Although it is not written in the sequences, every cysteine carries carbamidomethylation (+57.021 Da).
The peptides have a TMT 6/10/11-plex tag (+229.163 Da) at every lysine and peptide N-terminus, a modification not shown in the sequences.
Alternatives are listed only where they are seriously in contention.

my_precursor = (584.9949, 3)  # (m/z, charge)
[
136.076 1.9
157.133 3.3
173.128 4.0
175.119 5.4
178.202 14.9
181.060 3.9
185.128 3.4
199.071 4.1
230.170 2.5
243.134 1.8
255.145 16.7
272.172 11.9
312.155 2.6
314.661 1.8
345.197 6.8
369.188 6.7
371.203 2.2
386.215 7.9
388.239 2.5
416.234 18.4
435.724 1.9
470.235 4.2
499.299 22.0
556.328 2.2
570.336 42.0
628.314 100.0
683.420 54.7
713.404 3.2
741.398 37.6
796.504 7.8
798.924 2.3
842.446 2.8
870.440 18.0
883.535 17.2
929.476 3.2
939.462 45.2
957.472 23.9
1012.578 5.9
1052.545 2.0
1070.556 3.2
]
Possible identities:
- DAPDIESILALNPR | 0.99
Modified residues: only the fixed ones
Chemical formula: C74[13C]4H130N19[15N]O25
Monoisotopic mass: 1751.9621 Da
Precursor error: +0.5 ppm
Share of listed intensity explained: 91%
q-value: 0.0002
Protein match: Dihydropyrimidine dehydrogenase [NADP(+)] (Dpyd, Q8CHR6)
Taxon: Mus musculus
Observed mass: 1751.963 Da
Order not fixed by the main ion series: P3-D4
Fragment matches:
- y1, 175.119
- y2, 272.172
- y3, 386.215
- y4, 499.299
- y5, 570.336
- y6, 683.420
- y7, 796.504
- y8, 883.535
- y9, 1012.578
- b1, 345.197
- b2, 416.234
- b4, 628.314
- b5, 741.398
- b6, 870.440
- b7, 957.472
- b8, 1070.556
- y2-NH3, 255.145
- y3-NH3, 369.188
- b7-H2O, 939.462
- b8-H2O, 1052.545
- a2, 388.239
- a5, 713.404
- a6, 842.446
- a7, 929.476
- LA-CO internal, 157.133
- LA internal, 185.128
- IE internal, 243.134
- whole tag, 230.170

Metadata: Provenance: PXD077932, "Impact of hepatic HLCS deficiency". This one is from Mus musculus. Recorded for this sample: run type: fraction series; material: liver; genotype: Hlcs floxed; time: 24 h fasted; tmt mix: eGFP-injected control and iCre-injected Hlcs liver knockout; fraction: 2. Digest: trypsin. Instrument: Orbitrap Fusion Lumos; fragmentation: HCD.